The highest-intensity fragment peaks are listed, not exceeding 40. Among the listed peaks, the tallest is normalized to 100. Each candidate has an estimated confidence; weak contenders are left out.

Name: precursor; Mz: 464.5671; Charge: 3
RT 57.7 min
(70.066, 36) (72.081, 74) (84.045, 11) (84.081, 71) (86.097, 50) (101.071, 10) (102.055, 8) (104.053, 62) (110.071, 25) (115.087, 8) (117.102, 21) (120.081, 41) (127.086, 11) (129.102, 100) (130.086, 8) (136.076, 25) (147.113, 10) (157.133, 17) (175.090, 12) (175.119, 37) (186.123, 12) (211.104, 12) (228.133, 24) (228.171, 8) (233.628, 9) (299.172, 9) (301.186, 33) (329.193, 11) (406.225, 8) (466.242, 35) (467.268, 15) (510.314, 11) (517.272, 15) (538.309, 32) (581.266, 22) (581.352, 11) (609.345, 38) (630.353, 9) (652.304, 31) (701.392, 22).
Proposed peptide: ARPAAAAMADYQR (confidence 99%)
Chemical formula: C58H94N20O18S
Precursor mass error: +1.4 ppm
Share of listed intensity explained: 37%
Bond coverage: 7 of 12
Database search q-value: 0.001
Stretches of unproven order: A1-A5, Y11-Q12
Peak identities: 175.119 is y(1) | 466.242 is y(3) | 581.266 is y(4) | 652.304 is y(5) | 467.268 is b(5) | 538.309 is b(6) | 609.345 is b(7) | 510.314 is a(6) | 581.352 is a(7) | 70.066 is imm. P | 84.045 is imm. Q-NH3 | 101.071 is imm. Q | 104.053 is imm. M | 136.076 is imm. Y
Probably mixed in: VQALAEAAR (2+), giving 228.133 is b(2) | 299.172 is b(3) | 517.272 is y(5) | 630.353 is y(6) | 701.392 is y(7)

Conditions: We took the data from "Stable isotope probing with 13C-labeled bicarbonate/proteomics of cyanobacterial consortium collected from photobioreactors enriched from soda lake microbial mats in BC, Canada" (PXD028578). The material is from Phormidium sp. OSCR. Sample conditions: material: cell pellet; treatment: 13C-bicarbonate (2% 13C); setting: stirred photobioreactor, 16:8 h light:dark. Protease used: trypsin. The measurements used Q Exactive as the mass spectrometer and HCD for fragmentation.